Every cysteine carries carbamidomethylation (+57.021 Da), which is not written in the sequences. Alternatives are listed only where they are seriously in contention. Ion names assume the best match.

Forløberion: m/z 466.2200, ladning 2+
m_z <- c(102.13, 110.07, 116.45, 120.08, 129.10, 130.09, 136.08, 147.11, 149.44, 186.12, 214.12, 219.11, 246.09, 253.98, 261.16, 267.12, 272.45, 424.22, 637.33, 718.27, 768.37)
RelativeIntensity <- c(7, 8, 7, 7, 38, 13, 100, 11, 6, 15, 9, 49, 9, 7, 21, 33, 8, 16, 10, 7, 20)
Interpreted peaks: y1-H2O (129.10), y1-NH3 (130.09), imm. Y (136.08), y1 (147.11), internal NV-CO (186.12), internal NV (214.12), y2 (261.16), a2 (267.12), y3 (424.22), y5 (637.33), y6 (768.37)
Putative peptide: YMNVYNK - near certain
Calculated monoisotopic mass: 930.4269 Da
Share of listed intensity explained: 72%
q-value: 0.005
Order not fixed by the main ion series: N3-V4

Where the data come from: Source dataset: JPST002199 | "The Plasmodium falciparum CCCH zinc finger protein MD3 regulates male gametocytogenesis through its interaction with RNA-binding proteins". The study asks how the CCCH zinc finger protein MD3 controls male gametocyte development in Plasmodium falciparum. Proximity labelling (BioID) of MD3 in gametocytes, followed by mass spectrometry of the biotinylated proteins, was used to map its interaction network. Recorded for this sample: organism: Plasmodium falciparum. Enzyme used for proteolysis: trypsin. Spectra were acquired by HCD fragmentation.